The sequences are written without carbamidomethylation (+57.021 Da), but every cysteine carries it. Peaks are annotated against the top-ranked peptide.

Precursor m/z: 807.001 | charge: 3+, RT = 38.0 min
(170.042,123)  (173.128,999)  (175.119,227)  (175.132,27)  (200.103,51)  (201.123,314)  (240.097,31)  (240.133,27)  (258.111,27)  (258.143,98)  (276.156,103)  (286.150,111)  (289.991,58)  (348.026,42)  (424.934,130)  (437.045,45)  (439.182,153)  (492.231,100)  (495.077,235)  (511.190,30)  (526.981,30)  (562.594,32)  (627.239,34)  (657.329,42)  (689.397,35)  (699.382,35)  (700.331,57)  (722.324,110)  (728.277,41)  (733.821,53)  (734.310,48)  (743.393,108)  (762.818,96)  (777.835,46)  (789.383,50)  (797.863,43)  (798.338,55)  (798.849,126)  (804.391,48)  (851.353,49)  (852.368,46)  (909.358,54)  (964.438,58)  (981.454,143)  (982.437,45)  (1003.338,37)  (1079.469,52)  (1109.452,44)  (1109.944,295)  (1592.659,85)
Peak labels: 173.128 = a2; 201.123 = b2; 258.143 = y2-H2O; 276.156 = y2; 492.231 = y4; 722.324 = y6; 728.277 = b13²⁺; 851.353 = y7; 964.438 = y8; 1079.469 = y9; 1109.944 = y19²⁺; 1592.659 = y13
Top hit: TVSGEESHCESHDLETESEQ(deam)K
Confidence in the match: 0.90
Modifications: deamidation on Q20; Calculated mass: 2417.9765 Da; Backbone bonds with an ion: 8 of 20; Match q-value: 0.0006; Protein: Ankyrin-2 (Ank2, Q8C8R3); Residues: 2937-2957; Species: Mus musculus; Residues whose order the peaks leave open: T1-V2, S3-H8, C9-H12, T16-E17, S18-E19, Q20-K21

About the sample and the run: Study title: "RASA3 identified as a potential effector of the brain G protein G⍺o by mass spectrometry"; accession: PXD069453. Derived from Mus musculus. Whole brain lysate pretreated with GDP or GTPγS; anti-Gαo or control IgG crosslinked-bead IP; short SDS-PAGE gel plug, in-gel trypsin digestion; nanoACQUITY UPLC C18, Q Exactive Plus DDA HCD. Sample conditions: material: whole brain lysate immunoprecipitate; treatment: anti-Gαo IP, GTPγS; dose: 100 µM nucleotide; extract: gel plug in-gel tryptic digest. Proteolysis was carried out with trypsin. Recorded on Q Exactive Plus.